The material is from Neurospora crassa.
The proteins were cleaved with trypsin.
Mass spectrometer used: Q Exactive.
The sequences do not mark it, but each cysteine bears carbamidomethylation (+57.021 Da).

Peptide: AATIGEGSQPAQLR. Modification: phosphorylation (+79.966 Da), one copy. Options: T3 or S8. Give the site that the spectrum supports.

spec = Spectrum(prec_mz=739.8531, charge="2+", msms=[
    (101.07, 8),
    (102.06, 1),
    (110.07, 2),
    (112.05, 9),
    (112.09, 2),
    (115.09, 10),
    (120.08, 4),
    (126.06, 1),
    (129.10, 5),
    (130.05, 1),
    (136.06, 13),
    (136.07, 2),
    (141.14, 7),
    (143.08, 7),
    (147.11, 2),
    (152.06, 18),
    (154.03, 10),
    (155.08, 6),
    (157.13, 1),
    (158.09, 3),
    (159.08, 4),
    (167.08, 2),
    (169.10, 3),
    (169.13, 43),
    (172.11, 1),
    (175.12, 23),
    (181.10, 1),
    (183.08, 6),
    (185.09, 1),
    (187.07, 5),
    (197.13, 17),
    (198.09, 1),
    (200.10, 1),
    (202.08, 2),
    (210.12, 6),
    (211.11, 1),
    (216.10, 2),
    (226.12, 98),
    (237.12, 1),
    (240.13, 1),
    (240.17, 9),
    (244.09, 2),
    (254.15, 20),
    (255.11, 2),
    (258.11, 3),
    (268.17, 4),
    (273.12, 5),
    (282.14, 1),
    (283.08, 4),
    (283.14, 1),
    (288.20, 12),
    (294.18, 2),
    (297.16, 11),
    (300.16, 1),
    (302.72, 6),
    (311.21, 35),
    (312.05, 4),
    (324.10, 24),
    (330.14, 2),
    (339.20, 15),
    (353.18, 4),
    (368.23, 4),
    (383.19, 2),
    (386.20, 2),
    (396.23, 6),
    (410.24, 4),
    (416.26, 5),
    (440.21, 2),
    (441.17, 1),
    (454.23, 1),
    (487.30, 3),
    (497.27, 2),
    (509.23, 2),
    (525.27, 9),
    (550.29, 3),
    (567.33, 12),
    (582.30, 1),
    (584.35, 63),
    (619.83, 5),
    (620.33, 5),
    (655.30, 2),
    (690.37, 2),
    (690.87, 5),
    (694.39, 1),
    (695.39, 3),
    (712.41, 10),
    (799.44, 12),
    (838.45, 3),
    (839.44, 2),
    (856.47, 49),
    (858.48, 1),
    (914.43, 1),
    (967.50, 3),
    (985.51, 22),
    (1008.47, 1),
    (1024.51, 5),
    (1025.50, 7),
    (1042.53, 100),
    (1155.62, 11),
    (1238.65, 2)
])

b3 at 324.10, y8 at 856.47 and y10 at 1042.53: consistent with T3, not with S8. It is on T3, making the peptide AAT(+79.97)IGEGSQPAQLR.

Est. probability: 99%
Ions assigned: immonium Q (101.07) | immonium E (102.06) | immonium R-NH3 (112.09) | a2 (115.09) | b2 (143.08) | y1-NH3 (158.09) | GE-CO internal (159.08) | PA internal (169.10) | AQ-CO internal (172.11) | y1 (175.12) | GE internal (187.07) | SQ-H2O internal (198.09) | AQ internal (200.10) | SQ internal (216.10) | b3-H3PO4 (226.12) | GEG internal (244.09) | GSQ-H2O internal (255.11) | GSQ internal (273.12) | IGE-H2O internal (282.14) | y2 (288.20) | QPA internal (297.16) | IGE internal (300.16) | b3 (324.10) | b4-H3PO4 (339.20) | b5-H3PO4 (396.23) | PAQL internal (410.24) | y3 (416.26) | y4 (487.30) | b6-H3PO4 (525.27) | y5-NH3 (567.33) | y5 (584.35) | y12-H3PO4++ (619.83) | y12-H3PO4++ iso1 (620.33) | precursor-H3PO4++ (690.87) | y6-NH3 (695.39) | y6 (712.41) | y7 (799.44) | y8-H2O (838.45) | y8-NH3 (839.44) | y8 (856.47) | y9-H2O (967.50) | y9 (985.51) | y10-H2O (1024.51) | y10-NH3 (1025.50) | y10 (1042.53) | y11 (1155.62) | y12-H3PO4 (1238.65)